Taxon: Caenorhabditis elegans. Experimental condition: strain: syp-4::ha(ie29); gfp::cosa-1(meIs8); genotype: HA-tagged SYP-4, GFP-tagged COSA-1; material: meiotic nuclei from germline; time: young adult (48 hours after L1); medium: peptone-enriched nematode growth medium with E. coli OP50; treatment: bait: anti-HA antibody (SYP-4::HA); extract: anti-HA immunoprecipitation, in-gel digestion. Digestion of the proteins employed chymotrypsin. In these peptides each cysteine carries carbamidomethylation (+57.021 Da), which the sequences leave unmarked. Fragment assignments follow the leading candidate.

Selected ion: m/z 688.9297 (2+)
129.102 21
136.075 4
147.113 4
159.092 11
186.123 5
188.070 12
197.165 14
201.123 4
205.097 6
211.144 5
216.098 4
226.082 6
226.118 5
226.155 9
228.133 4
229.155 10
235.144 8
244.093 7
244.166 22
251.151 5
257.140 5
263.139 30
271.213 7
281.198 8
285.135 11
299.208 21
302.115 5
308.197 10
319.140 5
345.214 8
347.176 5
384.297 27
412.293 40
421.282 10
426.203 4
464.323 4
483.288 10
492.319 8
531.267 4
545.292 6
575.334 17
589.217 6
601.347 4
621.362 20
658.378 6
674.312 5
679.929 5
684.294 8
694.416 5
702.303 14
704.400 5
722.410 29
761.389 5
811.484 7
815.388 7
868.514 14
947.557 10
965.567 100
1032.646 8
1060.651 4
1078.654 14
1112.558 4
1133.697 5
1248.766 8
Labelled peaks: {"147.113": "y1", "244.166": "y2", "345.214": "y3", "545.292": "y5", "658.378": "y6", "868.514": "y8", "965.567": "y9", "483.288": "y9++", "1078.654": "y10", "1248.766": "y12", "186.123": "b2", "299.208": "b3", "412.293": "b4", "1032.646": "b10", "1133.697": "b11", "129.102": "y1-H2O", "226.155": "y2-H2O", "947.557": "y9-H2O", "1060.651": "y10-H2O", "281.198": "b3-H2O", "492.319": "b5-NH3", "271.213": "a3", "384.297": "a4", "679.929": "p-H2O++", "211.144": "int(LP)", "308.197": "int(LPP)", "421.282": "int(ILPP)", "621.362": "int(PPILAE)"}
Putative peptide: KGILPPILAETPK, probability 99%
Modifications: none; Precursor error: +0.7 ppm; Matched intensity: 59%; Backbone bonds with an ion: 10 of 12; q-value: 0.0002; Species: Caenorhabditis elegans; Observed mass: 1375.845 Da; Order taken from the database: P6-I7, A9-E10